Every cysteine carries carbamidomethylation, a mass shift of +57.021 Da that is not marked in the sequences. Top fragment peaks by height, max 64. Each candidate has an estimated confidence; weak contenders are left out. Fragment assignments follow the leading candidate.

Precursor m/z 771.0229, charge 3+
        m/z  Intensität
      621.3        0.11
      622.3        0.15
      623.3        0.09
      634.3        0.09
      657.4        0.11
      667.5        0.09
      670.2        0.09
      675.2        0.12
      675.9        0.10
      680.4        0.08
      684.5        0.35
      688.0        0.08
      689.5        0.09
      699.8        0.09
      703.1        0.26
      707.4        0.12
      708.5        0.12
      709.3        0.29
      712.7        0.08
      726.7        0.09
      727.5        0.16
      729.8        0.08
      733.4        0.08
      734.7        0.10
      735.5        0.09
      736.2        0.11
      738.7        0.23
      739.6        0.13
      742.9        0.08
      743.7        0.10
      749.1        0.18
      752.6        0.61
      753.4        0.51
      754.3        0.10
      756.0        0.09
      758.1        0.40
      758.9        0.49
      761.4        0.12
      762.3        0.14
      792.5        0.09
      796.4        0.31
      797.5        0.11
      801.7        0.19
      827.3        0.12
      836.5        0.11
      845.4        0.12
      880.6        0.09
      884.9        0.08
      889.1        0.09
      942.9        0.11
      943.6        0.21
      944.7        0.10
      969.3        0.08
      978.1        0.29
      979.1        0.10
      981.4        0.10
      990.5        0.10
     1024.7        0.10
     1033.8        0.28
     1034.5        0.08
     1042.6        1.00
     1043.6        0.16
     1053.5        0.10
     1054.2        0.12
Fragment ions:
622.3 y(6)+
657.4 b(6)+
684.5 b(13)++
709.3 y(7)+
758.1 b(14)++
796.4 y(8)+
797.5 y(8)+ iso1
884.9 y(17)++
943.6 y(9)+
944.7 y(9)+ iso1
978.1 y(19)++
981.4 b(19)++
1042.6 y(20)++
Assignment: LLEGEDAHLSSSQFSSGSQ(deam)SSR selected as M+1
Estimated probability: 0.70

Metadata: This sample is of Homo sapiens origin. Experimental condition: strain: HEK293T; material: cells; method: CARPID proximity labelling, LC-MS/MS. Enzyme used for proteolysis: trypsin. Fragmentation technique: CID. Fragment m/z values are accurate only to about 0.5.